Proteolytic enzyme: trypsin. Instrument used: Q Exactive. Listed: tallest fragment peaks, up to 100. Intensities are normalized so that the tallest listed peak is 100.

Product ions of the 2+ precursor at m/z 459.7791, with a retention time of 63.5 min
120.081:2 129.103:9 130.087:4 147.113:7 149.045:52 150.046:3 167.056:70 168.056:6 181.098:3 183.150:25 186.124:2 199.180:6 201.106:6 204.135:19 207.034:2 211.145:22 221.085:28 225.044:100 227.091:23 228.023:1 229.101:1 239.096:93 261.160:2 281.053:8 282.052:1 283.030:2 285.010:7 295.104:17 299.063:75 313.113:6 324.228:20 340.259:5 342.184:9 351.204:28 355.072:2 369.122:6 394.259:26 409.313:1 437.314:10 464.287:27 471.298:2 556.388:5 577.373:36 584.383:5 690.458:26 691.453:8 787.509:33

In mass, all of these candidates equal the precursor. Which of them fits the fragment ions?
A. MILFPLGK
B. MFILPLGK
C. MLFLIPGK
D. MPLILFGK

Option D, MPLILFGK. Matched b and y ions by option: 4 for A, 4 for B, 4 for C and 10 for D.

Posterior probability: 99%
Assigned peaks:
120.081  immonium F
129.103  y1-H2O
130.087  y1-NH3
147.113  y1
186.124  y2-H2O
201.106  a2
204.135  y2
229.101  b2
324.228  PLI internal
340.259  LIL internal
342.184  b3
351.204  y3
394.259  y7(2+)
437.314  PLIL internal
464.287  y4
577.373  y5
584.383  PLILF internal
690.458  y6
787.509  y7